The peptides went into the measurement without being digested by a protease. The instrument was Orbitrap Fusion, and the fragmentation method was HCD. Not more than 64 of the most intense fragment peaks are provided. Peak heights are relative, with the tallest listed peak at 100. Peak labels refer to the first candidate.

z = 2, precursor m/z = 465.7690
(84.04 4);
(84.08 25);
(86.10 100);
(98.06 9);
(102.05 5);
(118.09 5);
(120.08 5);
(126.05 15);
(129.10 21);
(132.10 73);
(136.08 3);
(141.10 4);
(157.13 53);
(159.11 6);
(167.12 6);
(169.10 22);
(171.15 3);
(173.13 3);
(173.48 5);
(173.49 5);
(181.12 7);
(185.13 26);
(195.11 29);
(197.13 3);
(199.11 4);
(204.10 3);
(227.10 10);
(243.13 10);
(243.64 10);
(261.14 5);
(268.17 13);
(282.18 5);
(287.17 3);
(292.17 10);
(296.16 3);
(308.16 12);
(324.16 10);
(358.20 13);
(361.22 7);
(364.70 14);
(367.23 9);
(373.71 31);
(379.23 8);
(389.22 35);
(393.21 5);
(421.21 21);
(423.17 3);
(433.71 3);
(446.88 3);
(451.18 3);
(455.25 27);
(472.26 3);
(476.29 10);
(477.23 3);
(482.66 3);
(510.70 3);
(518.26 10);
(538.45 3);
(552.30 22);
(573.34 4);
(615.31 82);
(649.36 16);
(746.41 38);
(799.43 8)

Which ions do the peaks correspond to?
y1 +L at 132.10, y2 +E at 261.14, y3 +P at 358.20, y4 +P at 455.25, y5 +P at 552.30, y6 +P at 649.36, y7 +P at 746.41, b2 +AL at 185.13, b3 +P at 282.18, b4 +P at 379.23, b5 +P at 476.29, b6 +P at 573.34, b8 +PE at 799.43, y2-H2O at 243.13, b2-H2O at 167.12, b4-H2O at 361.22, a2 at 157.13, internal PP at 195.11, internal PE-CO at 199.11, internal PE at 227.10, internal PPP at 292.17, internal PPE at 324.16, internal PPPP at 389.22, internal PPPE at 421.21, internal PPPPE at 518.26, internal PPPPPE at 615.31, immonium E-H2O at 84.04, immonium L/I at 86.10, immonium E at 102.05

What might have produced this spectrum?
* ALPPPPPEL (prob. 0.99)

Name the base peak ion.
The annotation at m/z 86.10 is immonium L/I, which stands for the immonium ion of leucine or isoleucine.

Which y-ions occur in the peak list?
y1, y2, y3, y4, y5, y6 and y7.